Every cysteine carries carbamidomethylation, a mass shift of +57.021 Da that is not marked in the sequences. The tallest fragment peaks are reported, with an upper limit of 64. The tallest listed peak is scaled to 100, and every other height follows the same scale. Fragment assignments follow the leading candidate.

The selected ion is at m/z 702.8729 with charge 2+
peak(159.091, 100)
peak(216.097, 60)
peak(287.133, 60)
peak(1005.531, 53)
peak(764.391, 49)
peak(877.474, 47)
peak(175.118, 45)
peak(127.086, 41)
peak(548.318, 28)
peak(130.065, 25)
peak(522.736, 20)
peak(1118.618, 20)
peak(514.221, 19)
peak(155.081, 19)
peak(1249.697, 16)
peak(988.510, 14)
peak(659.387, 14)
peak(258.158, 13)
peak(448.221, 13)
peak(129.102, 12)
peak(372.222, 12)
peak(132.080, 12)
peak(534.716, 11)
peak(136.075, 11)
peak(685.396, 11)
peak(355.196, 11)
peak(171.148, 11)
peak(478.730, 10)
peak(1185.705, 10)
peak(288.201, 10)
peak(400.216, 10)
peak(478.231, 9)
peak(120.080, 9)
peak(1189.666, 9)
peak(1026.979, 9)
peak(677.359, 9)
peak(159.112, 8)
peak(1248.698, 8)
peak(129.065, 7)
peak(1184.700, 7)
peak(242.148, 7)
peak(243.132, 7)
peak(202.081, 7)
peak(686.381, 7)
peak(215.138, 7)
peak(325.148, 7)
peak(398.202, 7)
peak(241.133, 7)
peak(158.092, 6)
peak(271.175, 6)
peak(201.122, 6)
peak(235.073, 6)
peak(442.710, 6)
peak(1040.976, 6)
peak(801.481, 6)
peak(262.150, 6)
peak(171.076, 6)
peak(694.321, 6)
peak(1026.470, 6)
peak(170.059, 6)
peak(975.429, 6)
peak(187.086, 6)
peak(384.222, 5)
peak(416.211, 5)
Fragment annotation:
- 216.097: b(2)
- 287.133: b(3)
- 1005.531: y(8)
- 764.391: y(6)
- 877.474: y(7)
- 175.118: y(1)
- 548.318: y(4)
- 1118.618: y(9)
- 988.510: y(8)-NH3
- 372.222: a(4)
- 136.075: Y immonium
- 400.216: b(4)
- 677.359: y(5)
- 242.148: int. LQ
- 158.092: y(1)-NH3
- 201.122: int. IS
Matches:
#1 TNALQISEPLYR | secure, 98%
Matched intensity: 43%; Cleavages seen: 8 of 11; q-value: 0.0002; From protein: Nebulin (Neb, A0A571BF58); Location: 4409-4420; Order not shown by the fragments: T1-N2, P9-Y11

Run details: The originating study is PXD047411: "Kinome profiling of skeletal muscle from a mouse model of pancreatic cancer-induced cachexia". Material from Mus musculus was analysed. Quadriceps lysate (1 mg protein) enriched on multiplexed kinase inhibitor beads, then reduced, alkylated and digested with trypsin; C18 cleanup; nanoLC C18 120-min gradient; Orbitrap data-dependent acquisition with HCD. enzyme=trypsin. How were the spectra acquired? On Q Exactive HF, using HCD.